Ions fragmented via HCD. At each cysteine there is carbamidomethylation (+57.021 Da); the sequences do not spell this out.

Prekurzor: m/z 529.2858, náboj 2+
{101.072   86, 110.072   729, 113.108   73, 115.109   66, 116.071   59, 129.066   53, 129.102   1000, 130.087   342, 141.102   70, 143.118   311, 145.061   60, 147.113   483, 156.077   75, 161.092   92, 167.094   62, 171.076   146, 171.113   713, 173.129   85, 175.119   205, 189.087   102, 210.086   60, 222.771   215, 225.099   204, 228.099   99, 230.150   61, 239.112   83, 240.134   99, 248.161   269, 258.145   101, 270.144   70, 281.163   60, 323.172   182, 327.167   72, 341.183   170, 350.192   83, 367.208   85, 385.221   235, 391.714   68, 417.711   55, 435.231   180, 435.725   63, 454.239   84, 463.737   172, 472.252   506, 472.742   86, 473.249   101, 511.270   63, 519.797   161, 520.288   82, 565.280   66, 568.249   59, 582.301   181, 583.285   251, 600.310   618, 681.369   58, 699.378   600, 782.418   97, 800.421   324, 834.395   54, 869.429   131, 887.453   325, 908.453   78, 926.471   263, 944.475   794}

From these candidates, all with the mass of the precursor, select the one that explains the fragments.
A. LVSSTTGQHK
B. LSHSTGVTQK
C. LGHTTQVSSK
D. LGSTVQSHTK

Which one? D, LGSTVQSHTK. Matched b and y fragment ions: 3 for A, 4 for B, 5 for C and 13 for D.

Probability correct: 0.99
Fragment assignments:
  129.102 y1-H2O
  944.475 y9
  110.072 H immonium
  171.113 b2
  600.310 y5
  699.378 y6
  472.252 y4
  147.113 y1
  130.087 y1-NH3
  887.453 y8
  800.421 y7
  143.118 a2
  248.161 y2
  926.471 y9-H2O
  583.285 y5-NH3
  385.221 y3
  225.099 SH internal
  582.301 y5-H2O
  435.231 y8-H2O²⁺
  463.737 y9-H2O²⁺
  341.183 b4-H2O
  171.076 ST-H2O internal
  189.087 ST internal
  258.145 b3
  240.134 b3-H2O
  782.418 y7-H2O
  161.092 ST-CO internal
  472.742 y9²⁺
  101.072 Q immonium
  367.208 y3-H2O
  454.239 y4-H2O
  350.192 y6²⁺
  239.112 HT internal
  391.714 y7-H2O²⁺
  435.725 y8-NH3²⁺
  230.150 a3
  145.061 GS internal
  681.369 y6-H2O